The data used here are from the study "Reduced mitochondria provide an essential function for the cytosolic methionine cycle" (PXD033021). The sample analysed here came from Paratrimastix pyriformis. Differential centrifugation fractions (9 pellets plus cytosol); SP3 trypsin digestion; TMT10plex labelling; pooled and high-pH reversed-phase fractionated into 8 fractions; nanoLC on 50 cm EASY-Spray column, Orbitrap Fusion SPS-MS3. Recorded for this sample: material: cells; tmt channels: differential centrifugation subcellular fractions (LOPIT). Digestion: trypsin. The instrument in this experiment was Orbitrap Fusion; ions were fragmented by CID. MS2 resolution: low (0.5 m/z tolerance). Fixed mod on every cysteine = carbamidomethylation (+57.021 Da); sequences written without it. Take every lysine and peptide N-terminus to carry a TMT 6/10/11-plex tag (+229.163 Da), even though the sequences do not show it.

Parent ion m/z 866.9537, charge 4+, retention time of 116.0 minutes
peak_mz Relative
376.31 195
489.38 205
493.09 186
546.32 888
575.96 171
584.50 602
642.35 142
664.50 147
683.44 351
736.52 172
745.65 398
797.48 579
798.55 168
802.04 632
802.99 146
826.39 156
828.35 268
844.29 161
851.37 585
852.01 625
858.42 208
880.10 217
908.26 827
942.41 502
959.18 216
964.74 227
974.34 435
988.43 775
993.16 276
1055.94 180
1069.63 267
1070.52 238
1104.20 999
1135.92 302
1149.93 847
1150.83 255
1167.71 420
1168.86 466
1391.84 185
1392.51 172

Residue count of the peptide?
The peptide is 26 residues long.

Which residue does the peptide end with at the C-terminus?
Residue: lysine (K).

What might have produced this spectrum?
ALVEADRYPGTSLVICYCPCINHGLK 99%

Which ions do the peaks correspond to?
- 376.31: y1
- 489.38: y2
- 493.09: b7^2
- 546.32: y3
- 584.50: y8^2
- 642.35: b4
- 664.50: y9^2
- 683.44: y4
- 797.48: y5
- 798.55: y5 13C
- 802.04: b13^2
- 826.39: y11^2
- 828.35: b6
- 851.37: b14^2
- 880.10: y20^3
- 908.26: b15^2
- 988.43: y14^2 or b16^2
- 993.16: b24^3
- 1069.63: b17^2
- 1070.52: y7
- 1149.93: b18^2
- 1167.71: y8
- 1391.84: b22^2

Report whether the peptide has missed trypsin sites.
1 left uncut: after R7.

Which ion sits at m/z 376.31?
m/z 376.31 corresponds to y1, i.e. the last residue (K), charge 1+.

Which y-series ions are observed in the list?
y1, y2, y3, y4, y5, y7, y8, y9, y11 and y20.

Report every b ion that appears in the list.
b4, b6, b7, b13, b14, b15, b17, b18, b22 and b24.